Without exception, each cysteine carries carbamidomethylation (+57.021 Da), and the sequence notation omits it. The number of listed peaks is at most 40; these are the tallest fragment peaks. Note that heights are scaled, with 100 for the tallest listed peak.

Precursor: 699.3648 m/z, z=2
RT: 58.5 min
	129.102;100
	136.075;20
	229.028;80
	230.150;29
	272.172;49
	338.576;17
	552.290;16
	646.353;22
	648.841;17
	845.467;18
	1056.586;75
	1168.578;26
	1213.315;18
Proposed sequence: KTLLEGEMSHPR - low
Measured neutral mass: 1396.715 Da
Annotated peaks:
230.150	b2
272.172	y2
1168.578	y10

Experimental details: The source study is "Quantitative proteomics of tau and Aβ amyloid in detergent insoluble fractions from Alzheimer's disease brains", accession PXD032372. The sample was obtained from Homo sapiens. Conditions of this sample: material: frontal cortex; clinical group: Alzheimer's disease. Digestion: trypsin. Which instrument and fragmentation? Orbitrap Eclipse and HCD.